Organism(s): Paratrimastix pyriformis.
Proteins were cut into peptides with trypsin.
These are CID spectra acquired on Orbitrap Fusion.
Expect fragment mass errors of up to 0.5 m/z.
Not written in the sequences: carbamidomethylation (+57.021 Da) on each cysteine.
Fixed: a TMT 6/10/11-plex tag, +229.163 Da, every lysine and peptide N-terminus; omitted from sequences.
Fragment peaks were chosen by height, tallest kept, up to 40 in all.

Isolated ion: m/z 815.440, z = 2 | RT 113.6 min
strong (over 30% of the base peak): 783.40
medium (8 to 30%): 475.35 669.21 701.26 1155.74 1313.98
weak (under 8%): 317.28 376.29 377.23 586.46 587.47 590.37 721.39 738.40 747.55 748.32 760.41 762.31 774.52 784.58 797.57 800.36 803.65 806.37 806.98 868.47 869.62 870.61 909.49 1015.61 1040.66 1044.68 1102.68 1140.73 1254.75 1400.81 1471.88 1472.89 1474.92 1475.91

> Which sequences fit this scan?
* SPNSFFMDVK (prob. 99%)

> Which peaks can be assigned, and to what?
317.28: b1; 376.29: y1; 475.35: y2; 590.37: y3; 721.39: y4; 762.31: b5; 806.37: parent-H2O^2; 868.47: y5; 869.62: y5 13C; 909.49: b6; 1015.61: y6; 1102.68: y7; 1155.74: b8; 1254.75: b9